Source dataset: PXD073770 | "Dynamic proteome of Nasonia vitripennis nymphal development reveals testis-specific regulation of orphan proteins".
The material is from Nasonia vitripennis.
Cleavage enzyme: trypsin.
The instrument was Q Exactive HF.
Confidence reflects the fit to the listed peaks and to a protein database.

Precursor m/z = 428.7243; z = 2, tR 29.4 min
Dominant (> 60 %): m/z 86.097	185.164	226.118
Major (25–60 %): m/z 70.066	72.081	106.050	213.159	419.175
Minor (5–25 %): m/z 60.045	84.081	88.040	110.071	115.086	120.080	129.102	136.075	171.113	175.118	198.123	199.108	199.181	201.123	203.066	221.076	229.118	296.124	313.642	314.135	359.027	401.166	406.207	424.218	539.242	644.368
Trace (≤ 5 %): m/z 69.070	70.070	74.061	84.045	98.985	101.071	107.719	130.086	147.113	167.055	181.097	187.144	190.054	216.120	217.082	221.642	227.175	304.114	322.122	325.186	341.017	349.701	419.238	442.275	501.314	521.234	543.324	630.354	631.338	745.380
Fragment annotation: 106.050 y1 +S, 221.076 y2 +D, 322.122 y3 +T, 419.175 y4 +P, 213.159 b2 +IV, 88.040 y1-H2O, 203.066 y2-H2O, 304.114 y3-H2O, 401.166 y4-H2O, 185.164 a2, 171.113 int PT-CO, 181.097 int PT-H2O, 198.123 int PQ-CO, 199.108 int PT, 217.082 int TD, 226.118 int PQ, 296.124 int PTD-H2O, 314.135 int PTD, 325.186 int VPQ, 424.218 int PQPT, 539.242 int PQPTD, 60.045 imm S, 70.066 imm P, 72.081 imm V, 74.061 imm T, 84.045 imm Q-NH3, 86.097 imm L/I, 101.071 imm Q
Top hit: IVPQPTDS (almost certain)
Modifications: none; Theoretical neutral mass: 855.4338 Da; Mass error: +0.3 ppm; Explained intensity: 77%; Cleavages seen: 5 of 7; Source protein: 1-Cys peroxiredoxin (100117827, A0A7M7H1T5); Precursor neutral mass: 855.434 Da; Residues the ladder does not order: I1-V2, P3-Q4